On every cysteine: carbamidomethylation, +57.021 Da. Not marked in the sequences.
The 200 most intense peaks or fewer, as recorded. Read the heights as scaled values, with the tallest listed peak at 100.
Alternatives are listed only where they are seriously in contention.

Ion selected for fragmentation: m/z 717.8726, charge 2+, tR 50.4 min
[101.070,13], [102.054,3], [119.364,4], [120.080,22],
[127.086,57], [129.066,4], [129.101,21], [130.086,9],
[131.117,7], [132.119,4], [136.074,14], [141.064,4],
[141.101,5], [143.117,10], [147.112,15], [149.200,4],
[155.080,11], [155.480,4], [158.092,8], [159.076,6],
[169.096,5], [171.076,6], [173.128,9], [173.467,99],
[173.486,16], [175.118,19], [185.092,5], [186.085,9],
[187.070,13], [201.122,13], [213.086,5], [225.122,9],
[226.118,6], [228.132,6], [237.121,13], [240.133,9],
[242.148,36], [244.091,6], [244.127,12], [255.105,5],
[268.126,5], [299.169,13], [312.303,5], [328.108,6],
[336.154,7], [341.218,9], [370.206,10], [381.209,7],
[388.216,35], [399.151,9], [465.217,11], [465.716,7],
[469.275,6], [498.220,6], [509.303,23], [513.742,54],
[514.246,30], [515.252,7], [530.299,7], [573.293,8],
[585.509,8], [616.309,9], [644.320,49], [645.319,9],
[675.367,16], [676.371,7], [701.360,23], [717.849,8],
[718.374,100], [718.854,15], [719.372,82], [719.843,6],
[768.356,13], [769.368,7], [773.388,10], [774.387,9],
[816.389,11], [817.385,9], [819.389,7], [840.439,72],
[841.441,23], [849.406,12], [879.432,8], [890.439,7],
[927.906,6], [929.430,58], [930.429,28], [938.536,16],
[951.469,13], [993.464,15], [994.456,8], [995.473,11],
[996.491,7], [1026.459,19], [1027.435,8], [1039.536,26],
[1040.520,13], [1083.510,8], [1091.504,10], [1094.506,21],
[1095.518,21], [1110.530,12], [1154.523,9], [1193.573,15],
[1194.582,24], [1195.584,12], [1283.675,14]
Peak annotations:
175.118  y1 +R
530.299  y4 +QVQ
849.406  y7 +GFD
993.464  y9 +GS
1094.506  y10 +T
1193.573  y11 +V
242.148  b2 +IQ
341.218  b3 +V
158.092  y1-NH3
225.122  b2-NH3
773.388  b8-NH3
101.070  imm. Q
120.080  imm. F
774.387  b8-NH3 13C
1095.518  y10 13C
Proposed sequence: IQVTGSGFDQVQR
Confidence in the match: very likely, 90%
Calculated mass: 1433.7263 Da
Cleavages seen: 6 of 12

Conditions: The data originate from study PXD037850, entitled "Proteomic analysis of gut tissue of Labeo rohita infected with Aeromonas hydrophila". The biological material was derived from Labeo rohita. Sample conditions: material: intestine tissue; treatment: vehicle (PBS injection); time: 48 hours post infection. Digestion enzyme: trypsin. Data were collected with HCD fragmentation on Orbitrap Fusion.